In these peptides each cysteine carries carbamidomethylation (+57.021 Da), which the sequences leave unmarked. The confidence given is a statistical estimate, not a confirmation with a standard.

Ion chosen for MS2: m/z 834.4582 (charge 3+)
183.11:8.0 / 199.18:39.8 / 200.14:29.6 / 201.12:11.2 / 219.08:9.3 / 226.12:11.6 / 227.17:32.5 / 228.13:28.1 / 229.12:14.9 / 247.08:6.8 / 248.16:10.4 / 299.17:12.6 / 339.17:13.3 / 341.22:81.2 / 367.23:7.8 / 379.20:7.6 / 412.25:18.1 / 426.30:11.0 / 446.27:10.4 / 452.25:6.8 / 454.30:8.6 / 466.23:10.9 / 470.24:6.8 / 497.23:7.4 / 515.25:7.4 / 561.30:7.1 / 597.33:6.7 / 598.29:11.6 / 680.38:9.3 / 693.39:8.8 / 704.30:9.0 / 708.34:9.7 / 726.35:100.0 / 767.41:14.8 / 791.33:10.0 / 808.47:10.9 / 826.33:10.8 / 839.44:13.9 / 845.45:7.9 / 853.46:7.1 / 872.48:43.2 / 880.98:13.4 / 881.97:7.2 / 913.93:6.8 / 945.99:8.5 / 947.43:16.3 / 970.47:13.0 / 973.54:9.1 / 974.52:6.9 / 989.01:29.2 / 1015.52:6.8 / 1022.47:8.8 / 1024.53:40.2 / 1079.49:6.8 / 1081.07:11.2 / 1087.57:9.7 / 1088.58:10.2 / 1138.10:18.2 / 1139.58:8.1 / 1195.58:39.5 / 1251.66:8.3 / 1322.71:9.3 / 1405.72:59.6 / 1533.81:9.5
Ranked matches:
1) ILNIASEAGVKPLPQMIPYSMTK (firm)
Chemical formula: C113H189N27O32S2; Intensity explained: 69%; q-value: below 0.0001; Organism: Bacillus atrophaeus; Neutral mass: 2500.353 Da
Peak annotations: 199.18 is a2 | 200.14 is internal LN-CO | 219.08 is internal SM | 226.12 is internal PQ | 227.17 is b2 | 228.13 is internal LN | 248.16 is y2 | 299.17 is internal NIA | 341.22 is b3 | 379.20 is y3 | 412.25 is internal LNIA | 426.30 is a4 | 454.30 is b4 | 466.23 is y4 | 470.24 is internal LPQM | 598.29 is y10(2+) | 680.38 is internal PLPQMI | 708.34 is y6-H2O | 726.35 is y6 | 767.41 is y13(2+) | 839.44 is y7 | 845.45 is y15(2+) | 880.98 is y16(2+) | 970.47 is y8 | 989.01 is y18(2+) | 1015.52 is y19-H2O(2+) | 1024.53 is y19(2+) | 1081.07 is y20(2+) | 1138.10 is y21(2+) | 1195.58 is y10 | 1405.72 is y12 | 1533.81 is y13

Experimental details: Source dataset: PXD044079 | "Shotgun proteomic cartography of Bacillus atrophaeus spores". This one is from Bacillus atrophaeus ATCC 9372. Conditions of this sample: strain: ATCC 9372; material: spores; extract: SDS-PAGE single band, trypsin digest. The peptides come from proteins digested with trypsin. Source instrument: Q Exactive HF.